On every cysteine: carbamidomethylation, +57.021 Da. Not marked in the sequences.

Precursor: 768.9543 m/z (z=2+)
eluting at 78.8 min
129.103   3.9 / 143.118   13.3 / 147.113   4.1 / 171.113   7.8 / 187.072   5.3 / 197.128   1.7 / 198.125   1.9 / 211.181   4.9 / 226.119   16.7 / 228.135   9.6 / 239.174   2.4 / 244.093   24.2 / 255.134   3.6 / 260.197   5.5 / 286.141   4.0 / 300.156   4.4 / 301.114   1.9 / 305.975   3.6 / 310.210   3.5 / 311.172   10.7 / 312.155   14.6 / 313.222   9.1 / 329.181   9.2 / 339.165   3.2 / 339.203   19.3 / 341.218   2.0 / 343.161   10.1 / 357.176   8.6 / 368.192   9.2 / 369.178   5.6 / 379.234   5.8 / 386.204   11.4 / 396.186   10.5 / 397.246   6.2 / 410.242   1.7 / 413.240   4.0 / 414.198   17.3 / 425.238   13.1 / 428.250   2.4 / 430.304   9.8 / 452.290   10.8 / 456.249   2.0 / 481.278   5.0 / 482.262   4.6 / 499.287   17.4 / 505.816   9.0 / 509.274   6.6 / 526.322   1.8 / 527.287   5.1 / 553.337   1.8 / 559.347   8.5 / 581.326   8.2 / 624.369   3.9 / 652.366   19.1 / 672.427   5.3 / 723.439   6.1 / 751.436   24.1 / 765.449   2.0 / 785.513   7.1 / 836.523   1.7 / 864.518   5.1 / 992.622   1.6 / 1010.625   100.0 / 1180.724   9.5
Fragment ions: 129.10 y1-H2O, 143.12 int. GL-CO, 147.11 y1, 171.11 int. GL, 187.07 b2, 198.13 int. PQ-CO, 226.12 int. PQ, 228.14 int. GLG, 244.09 b3, 260.20 y2, 286.14 int. DGL, 300.16 int. EAV, 329.18 a4, 339.17 b4-H2O, 339.20 int. IPQ, 341.22 int. GLGI, 343.16 int. DGLG, 357.18 b4, 386.20 a5, 396.19 b5-H2O, 413.24 int. LEAV, 414.20 b5, 430.30 y4, 452.29 int. IPQL, 499.29 a6, 505.82 y9^2+, 509.27 b6-H2O, 527.29 b6, 559.35 y5, 581.33 int. PQLLE, 652.37 int. PQLLEA, 672.43 y6, 785.51 y7, 992.62 y9-H2O, 1010.63 y9, 1180.72 y11
Best candidate: ADGLGIPQLLEAVLK
Confidence: 99%
Modifications: none | Chemical formula: C70H121N17O21 | Theoretical neutral mass: 1535.8923 Da | Error: +1.1 ppm | Cleavages seen: 11 of 14 | Protein: Fucose mutarotase (FUOM, A2VDF0) | Protein positions: 50-64 | Measured neutral mass: 1535.894 Da | Stretches of unproven order: A1-D2, P7-Q8, A12-V13

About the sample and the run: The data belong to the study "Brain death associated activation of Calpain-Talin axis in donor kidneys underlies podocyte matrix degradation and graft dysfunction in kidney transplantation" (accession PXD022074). Species: Homo sapiens. The sample: run type: fraction series; material: kidney cortex biopsy, pooled; fraction: gel slice 21. Proteolysis: trypsin. Instrument of acquisition: Q Exactive HF.